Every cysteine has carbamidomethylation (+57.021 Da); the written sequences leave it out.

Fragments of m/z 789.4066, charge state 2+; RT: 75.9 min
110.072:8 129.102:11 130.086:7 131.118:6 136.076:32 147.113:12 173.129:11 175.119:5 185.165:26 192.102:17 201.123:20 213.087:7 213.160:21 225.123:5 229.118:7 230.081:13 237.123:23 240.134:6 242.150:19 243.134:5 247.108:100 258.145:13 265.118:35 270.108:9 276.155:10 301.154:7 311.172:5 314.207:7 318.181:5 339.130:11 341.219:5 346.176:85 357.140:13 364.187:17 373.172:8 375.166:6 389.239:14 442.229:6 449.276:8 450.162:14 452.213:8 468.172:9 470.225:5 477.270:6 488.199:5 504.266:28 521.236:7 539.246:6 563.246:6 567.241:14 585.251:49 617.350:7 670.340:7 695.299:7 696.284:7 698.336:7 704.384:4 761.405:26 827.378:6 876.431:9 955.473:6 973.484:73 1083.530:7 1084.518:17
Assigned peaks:
- 129.102: y1-H2O
- 130.086: y1-NH3
- 136.076: imm(Y)
- 147.113: y1
- 173.129: TV-CO internal
- 185.165: VL-CO internal
- 201.123: TV internal
- 213.087: PD internal
- 213.160: VL internal
- 225.123: IE-H2O internal
- 229.118: ID internal
- 237.123: a2
- 242.150: LQ internal
- 243.134: IE internal
- 247.108: b2-H2O
- 258.145: y2-H2O
- 265.118: b2
- 270.108: PDG internal
- 276.155: y2
- 314.207: TVL internal
- 341.219: VLQ internal
- 346.176: b3-H2O
- 357.140: PDGS internal
- 364.187: b3
- 373.172: DGSI internal
- 389.239: y3
- 449.276: a4
- 470.225: PDGSI internal
- 477.270: b4
- 504.266: y4
- 585.251: PDGSID internal
- 617.350: y5
- 704.384: y6
- 761.405: y7
- 876.431: y8
- 955.473: y9-H2O
- 973.484: y9
- 1083.530: y10-H2O
- 1084.518: y10-NH3
Suggested sequence: YTVLQPDGSIDIEK
Confidence in the match: secure
Modified residues: none
Mass error: +0.1 ppm
Measured neutral mass: 1576.799 Da
Peptide ends: one end was not made by the enzyme
Residues whose order the peaks leave open: Y1-T2

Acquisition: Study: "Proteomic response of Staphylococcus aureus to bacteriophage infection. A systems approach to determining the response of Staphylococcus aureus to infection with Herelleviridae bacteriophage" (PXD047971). Sample organism: Staphylococcus aureus. The study asks how a phage-resistant clinical Staphylococcus aureus strain of sequence type 239 responds to infection with a Herelleviridae phage. Exponential cultures were either infected with phage vB_SauM-515A1 at MOI 10 or left uninfected for 30 min, in three biological replicates, and analysed by proteomics alongside transcriptomics. Recorded for this sample: strain: SA191REV (sequence type 239); material: cells; medium: LB. Protease used: trypsin. MS instrument: Q Exactive HF.